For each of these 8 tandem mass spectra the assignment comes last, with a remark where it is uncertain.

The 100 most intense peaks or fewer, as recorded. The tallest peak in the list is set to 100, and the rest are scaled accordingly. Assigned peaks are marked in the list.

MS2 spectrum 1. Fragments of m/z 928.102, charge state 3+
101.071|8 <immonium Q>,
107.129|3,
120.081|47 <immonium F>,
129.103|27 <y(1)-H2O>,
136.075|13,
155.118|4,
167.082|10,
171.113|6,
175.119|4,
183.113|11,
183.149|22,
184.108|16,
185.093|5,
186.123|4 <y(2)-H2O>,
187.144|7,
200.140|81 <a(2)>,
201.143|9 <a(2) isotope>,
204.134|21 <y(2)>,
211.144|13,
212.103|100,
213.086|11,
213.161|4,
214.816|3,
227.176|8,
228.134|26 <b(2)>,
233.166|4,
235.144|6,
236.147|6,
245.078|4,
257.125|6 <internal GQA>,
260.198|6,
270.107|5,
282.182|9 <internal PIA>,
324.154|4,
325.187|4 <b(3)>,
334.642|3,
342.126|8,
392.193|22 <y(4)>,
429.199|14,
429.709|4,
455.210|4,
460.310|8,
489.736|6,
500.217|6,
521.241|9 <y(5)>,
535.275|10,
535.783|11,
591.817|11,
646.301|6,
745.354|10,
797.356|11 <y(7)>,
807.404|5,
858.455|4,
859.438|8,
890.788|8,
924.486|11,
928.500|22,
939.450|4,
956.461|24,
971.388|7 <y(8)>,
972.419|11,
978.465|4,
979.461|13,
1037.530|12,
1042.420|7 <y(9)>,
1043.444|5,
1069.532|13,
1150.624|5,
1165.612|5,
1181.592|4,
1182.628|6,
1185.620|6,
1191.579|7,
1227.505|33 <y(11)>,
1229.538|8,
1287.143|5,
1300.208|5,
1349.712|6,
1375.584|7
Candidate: NIPIAGAAGDQQSALFGQAC[+71.0371]FEEGMGK with an M+1 precursor (moderate, 80%)

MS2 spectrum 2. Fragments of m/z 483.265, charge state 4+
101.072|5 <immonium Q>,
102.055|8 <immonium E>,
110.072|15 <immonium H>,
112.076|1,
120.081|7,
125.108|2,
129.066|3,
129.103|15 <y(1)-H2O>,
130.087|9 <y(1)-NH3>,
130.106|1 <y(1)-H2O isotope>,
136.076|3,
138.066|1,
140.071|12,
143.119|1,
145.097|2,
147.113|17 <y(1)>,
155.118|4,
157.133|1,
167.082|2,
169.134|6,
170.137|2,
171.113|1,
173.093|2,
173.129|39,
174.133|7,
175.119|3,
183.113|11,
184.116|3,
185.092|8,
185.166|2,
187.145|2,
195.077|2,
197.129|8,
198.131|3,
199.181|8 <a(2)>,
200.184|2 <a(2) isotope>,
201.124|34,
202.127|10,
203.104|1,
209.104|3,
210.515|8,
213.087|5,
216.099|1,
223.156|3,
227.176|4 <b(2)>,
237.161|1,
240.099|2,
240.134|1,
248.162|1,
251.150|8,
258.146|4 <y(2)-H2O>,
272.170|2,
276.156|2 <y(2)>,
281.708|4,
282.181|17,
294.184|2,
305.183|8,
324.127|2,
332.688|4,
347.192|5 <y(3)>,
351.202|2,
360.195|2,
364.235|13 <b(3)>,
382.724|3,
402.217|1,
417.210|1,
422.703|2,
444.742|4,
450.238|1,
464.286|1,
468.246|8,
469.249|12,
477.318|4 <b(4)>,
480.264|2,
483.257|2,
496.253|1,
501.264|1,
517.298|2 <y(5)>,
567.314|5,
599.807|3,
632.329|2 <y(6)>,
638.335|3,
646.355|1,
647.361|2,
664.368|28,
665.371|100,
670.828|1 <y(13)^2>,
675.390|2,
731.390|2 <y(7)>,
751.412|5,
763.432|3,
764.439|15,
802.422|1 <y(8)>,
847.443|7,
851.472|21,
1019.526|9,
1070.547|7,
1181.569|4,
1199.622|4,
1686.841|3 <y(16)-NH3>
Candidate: ILHLLSQGEHAVN[+0.9840]GIAEK (very strong, 98%)
Bond coverage: 11 of 17
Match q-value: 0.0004
Taxon: Bacillus subtilis

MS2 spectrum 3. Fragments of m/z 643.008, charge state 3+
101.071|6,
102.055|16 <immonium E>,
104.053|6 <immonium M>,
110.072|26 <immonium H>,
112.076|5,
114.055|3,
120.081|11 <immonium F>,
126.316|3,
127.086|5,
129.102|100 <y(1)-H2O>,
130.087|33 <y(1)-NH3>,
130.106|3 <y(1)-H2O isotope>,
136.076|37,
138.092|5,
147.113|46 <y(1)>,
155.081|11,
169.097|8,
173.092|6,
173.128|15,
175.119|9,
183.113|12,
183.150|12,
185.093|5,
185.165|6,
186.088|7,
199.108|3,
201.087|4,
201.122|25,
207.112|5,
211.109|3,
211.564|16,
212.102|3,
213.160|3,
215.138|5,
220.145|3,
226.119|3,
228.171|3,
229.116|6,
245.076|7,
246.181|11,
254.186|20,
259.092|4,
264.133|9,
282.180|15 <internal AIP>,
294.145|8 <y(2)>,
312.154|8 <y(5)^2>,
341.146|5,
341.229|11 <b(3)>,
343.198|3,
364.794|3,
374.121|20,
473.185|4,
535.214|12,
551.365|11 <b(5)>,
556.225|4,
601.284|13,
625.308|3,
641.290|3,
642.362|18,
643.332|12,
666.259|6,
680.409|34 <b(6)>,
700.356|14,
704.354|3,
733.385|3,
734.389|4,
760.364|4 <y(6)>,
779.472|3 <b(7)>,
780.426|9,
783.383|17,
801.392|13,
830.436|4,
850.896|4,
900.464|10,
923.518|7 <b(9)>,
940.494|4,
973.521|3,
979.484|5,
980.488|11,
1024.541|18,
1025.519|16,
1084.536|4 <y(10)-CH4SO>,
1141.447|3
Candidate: RAIPLEVSGPFHSELM[+15.9949]K (very strong, 98%)
Bond coverage: 9 of 16
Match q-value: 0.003
Taxon: Bacillus subtilis

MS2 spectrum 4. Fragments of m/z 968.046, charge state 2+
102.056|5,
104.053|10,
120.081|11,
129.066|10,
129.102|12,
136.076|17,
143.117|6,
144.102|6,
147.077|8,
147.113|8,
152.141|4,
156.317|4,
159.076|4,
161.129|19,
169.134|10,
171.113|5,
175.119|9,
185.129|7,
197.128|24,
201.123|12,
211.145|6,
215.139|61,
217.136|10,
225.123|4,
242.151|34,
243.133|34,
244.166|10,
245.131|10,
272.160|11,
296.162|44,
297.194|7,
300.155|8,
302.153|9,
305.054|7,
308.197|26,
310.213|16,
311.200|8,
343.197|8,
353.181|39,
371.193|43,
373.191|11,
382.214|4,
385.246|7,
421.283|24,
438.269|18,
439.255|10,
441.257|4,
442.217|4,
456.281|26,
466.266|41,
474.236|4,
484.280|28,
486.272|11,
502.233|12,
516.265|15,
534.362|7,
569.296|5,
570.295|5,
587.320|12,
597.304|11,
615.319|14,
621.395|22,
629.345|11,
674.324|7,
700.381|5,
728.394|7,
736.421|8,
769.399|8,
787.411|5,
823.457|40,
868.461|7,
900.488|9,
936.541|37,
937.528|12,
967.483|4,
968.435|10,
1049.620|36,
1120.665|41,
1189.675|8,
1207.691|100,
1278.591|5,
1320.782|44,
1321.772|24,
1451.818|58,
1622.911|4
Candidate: no confident match

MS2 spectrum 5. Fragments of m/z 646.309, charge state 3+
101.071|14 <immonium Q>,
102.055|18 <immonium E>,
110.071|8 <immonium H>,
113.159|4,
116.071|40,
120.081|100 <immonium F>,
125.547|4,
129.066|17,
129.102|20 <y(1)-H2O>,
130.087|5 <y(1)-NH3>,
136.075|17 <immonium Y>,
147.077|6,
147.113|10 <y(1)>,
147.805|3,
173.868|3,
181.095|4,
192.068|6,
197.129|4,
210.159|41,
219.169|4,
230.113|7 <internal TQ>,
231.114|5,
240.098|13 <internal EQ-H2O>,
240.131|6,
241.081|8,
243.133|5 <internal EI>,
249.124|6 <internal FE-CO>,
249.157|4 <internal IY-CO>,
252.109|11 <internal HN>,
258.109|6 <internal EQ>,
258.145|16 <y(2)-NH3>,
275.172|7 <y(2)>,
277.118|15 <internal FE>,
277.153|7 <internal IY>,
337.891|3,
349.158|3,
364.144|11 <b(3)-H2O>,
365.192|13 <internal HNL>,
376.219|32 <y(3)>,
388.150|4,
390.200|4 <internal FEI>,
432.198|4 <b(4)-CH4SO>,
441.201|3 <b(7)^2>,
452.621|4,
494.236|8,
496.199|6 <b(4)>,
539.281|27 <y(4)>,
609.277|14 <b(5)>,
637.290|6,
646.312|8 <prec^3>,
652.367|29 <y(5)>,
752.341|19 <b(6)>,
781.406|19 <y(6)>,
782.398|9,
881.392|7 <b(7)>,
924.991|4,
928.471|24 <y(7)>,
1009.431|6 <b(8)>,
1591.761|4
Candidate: M[+15.9949]PHNLE[+14.0157]EQFEIYTQK (moderate, 80%)

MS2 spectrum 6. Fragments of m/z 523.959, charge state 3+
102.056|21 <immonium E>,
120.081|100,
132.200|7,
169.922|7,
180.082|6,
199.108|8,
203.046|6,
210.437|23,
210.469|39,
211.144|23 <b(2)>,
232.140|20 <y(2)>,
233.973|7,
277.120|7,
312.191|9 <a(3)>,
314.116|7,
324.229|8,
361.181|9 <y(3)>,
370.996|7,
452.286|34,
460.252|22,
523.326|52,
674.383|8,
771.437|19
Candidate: LPEPSSISLRKEGR with an M+1 precursor (very weak, 35%)

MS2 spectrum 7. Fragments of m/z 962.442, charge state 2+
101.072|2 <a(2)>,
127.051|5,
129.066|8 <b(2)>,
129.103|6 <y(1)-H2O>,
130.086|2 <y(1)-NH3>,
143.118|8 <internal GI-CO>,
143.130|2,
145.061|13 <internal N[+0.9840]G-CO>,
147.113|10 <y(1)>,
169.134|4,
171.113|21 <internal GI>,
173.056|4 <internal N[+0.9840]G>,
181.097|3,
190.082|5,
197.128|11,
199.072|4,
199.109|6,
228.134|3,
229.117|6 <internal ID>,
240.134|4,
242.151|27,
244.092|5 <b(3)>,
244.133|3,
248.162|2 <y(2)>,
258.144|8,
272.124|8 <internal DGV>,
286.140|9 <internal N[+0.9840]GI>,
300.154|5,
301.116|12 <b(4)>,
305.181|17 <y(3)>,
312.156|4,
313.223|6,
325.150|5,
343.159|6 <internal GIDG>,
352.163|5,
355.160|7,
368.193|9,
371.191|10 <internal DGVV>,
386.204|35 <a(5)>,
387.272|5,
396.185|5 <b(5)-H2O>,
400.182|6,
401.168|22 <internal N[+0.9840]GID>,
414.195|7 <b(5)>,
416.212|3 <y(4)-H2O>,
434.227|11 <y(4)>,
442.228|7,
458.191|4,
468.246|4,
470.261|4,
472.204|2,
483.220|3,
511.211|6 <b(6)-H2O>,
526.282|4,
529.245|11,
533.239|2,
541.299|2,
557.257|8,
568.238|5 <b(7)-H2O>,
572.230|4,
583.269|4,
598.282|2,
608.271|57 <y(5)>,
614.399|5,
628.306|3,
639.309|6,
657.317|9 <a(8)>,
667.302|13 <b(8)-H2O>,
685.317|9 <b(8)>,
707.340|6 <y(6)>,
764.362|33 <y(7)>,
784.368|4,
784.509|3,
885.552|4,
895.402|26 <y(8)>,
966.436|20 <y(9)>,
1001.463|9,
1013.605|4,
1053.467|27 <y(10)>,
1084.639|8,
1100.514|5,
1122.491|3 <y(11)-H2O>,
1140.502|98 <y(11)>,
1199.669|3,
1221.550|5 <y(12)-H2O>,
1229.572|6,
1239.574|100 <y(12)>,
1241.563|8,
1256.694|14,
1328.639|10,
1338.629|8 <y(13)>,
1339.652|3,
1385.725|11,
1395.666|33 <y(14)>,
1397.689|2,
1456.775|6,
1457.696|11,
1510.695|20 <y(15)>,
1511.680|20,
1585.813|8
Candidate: GAN[+0.9840]GIDGVVSSAMGVC[+71.0371]EGTK (strong, 90%)
Taxon: Bacillus subtilis

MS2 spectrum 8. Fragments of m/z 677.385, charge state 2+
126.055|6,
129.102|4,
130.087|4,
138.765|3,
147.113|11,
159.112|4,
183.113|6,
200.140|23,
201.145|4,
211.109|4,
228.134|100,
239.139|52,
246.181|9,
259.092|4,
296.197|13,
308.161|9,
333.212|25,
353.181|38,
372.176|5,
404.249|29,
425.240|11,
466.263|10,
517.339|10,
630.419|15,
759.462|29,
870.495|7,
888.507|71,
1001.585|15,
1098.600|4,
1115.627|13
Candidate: no peptide assigned

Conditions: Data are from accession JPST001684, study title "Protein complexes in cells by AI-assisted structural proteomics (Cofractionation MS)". The material is from Bacillus subtilis subsp. subtilis str. 168. The peptides result from digestion with trypsin. Recorded on Q Exactive.